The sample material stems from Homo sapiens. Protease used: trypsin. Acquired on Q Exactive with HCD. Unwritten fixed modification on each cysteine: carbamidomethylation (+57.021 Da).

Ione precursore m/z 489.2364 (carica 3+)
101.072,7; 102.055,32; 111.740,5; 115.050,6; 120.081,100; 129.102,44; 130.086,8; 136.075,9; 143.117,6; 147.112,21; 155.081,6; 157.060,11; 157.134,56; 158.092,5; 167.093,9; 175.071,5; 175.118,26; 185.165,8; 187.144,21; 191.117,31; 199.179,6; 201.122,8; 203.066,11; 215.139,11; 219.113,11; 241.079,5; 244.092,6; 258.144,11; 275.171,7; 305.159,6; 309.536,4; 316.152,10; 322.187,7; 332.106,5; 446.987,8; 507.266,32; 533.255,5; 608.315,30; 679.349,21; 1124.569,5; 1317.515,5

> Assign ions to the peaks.
175.118  y1 +R
322.187  y2 +F
507.266  y4 +GQ
608.315  y5 +T
679.349  y6 +A
203.066  b2 +SD
316.152  b3 +L
158.092  y1-NH3
305.159  y2-NH3
175.071  a2
101.072  immonium Q
102.055  immonium E
120.081  immonium F

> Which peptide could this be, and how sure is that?
SDLVNEEATGQFR
Posterior probability: 99%

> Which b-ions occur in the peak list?
b2 and b3.